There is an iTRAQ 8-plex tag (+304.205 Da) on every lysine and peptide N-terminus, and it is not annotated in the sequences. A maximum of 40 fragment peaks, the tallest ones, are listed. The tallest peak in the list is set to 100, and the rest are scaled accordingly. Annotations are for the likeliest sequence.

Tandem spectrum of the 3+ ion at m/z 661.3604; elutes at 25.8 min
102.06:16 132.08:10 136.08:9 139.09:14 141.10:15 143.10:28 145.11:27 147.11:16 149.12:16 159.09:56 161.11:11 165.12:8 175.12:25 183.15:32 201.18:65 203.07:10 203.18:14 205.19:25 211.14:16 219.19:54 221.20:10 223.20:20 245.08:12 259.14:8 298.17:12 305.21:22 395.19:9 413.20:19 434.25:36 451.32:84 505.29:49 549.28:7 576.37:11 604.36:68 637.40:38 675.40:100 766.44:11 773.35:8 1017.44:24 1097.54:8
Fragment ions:
y1 451.32
y2 637.40
y3 766.44
y6 1097.54
b1 434.25
b2 505.29
b3 604.36
b4 675.40
a3 576.37
internal-PL-CO 183.15
internal-SD 203.07
internal-PL 211.14
internal-DE 245.08
internal-PLS 298.17
internal-PLSD 413.20
immonium E 102.06
immonium W 159.09
whole tag 305.21
Shortlist: {"EAVAPLSDEEWK": "firm"}
Elemental formula: C75[13C]14H140N20[15N]2O28 | Calculated monoisotopic mass: 1981.0618 Da | Bonds covered: 8 of 11 | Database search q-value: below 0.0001 | Protein's organism: Acanthochromis polyacanthus | Order taken from the database: P5-L6, S7-E9

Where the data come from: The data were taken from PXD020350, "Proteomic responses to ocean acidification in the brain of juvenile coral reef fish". The sample is from Acanthochromis polyacanthus. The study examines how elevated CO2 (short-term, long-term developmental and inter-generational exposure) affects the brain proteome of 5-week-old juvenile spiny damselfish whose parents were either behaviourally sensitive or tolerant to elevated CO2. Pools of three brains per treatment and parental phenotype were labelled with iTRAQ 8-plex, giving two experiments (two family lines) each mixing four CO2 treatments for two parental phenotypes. The sample: material: whole brain; time: juvenile, 5 weeks old; extract: protein, tryptic peptides, SCX fractionated; mixed channels: control and elevated CO2 (short-term, long-term, inter-generational) for sensitive and tolerant parental phenotypes. Peptides were produced with trypsin as the protease. MS used: Q Exactive HF.